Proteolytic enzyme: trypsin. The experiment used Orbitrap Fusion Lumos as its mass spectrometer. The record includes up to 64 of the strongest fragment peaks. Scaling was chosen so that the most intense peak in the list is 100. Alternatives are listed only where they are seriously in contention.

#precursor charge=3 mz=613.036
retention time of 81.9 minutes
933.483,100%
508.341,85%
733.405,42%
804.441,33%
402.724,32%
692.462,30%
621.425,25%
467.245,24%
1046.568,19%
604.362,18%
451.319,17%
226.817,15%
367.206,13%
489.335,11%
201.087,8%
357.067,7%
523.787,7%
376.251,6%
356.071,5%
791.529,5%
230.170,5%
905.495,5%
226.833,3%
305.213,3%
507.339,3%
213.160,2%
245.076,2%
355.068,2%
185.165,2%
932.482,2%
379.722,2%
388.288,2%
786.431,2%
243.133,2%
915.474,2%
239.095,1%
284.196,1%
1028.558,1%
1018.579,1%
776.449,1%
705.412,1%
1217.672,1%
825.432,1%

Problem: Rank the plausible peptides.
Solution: [TMTpro]-AIDEAELVALGK[TMTpro] (confident, 99%)

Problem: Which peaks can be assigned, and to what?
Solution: 185.165 internal LV-CO, 201.087 internal EA, 213.160 internal LV, 243.133 internal EL, 245.076 internal DE, 284.196 internal LVA, 305.213 tag ion, 376.251 b1, 451.319 y1, 489.335 b2, 508.341 y2, 604.362 b3, 621.425 y3, 692.462 y4, 705.412 a4, 733.405 b4, 776.449 a5, 786.431 b5-H2O, 791.529 y5, 804.441 b5, 915.474 b6-H2O, 933.483 b6, 1018.579 a7, 1028.558 b7-H2O, 1046.568 b7

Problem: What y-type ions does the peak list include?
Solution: y1, y2, y3, y4 and y5.